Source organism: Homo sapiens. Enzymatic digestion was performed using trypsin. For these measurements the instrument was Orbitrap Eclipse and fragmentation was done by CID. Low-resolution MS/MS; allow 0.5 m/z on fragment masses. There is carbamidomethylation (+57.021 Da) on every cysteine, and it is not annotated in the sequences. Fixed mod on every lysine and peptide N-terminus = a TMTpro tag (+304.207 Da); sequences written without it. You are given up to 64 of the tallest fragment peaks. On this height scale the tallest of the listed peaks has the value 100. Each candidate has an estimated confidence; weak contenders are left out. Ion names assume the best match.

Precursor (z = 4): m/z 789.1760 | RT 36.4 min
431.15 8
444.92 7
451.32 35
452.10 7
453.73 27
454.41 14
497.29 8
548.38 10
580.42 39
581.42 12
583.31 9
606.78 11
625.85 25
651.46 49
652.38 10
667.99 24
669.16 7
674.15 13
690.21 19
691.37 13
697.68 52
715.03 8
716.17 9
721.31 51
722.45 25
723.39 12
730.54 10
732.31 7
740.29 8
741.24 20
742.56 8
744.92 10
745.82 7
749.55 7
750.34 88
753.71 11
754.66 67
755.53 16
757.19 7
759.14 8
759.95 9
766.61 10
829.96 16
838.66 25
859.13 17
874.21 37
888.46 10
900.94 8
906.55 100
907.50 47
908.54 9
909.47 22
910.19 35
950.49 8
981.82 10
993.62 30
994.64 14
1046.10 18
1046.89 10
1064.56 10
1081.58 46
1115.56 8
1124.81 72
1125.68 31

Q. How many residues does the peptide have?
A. Residues: 25.

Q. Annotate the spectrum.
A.
- y1 +K, 451.32
- y2 +E, 580.42
- y3 +A, 651.46
- y4 +A, 722.45
- y6 +PS, 906.55
- y7 +S, 993.62
- y7(2+), 497.29
- y8 +A, 1064.56
- b8(2+), 690.21
- b9(2+) +E, 754.66
- b11(2+) +PA, 838.66
- b12(2+) +A, 874.21
- b13(2+) +A, 909.47
- b15(2+) +GS, 981.82
- b19(2+), 1124.81
- b19-18(2+), 1115.56
- y17(2+) or y6-18, 888.46
- y2+i, 581.42
- y3+i, 652.38
- y4+i, 723.39
- y6+i, 907.50
- y7+i, 994.64

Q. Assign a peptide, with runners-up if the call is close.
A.
1) SAPAADKEEPAAAGSGAASPSAAEK	99%

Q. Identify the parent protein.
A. Myristoylated alanine-rich C-kinase substrate (MARCKS, P29966), residues 63 to 87.

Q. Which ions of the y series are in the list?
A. y1, y2, y3, y4, y6, y7 and y8.

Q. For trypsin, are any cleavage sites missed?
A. Yes, 1; the enzyme did not cut after K7.

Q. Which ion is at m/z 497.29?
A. Peak at m/z 497.29, assigned y7(2+): the last 7 residues (SPSAAEK), charge 2+.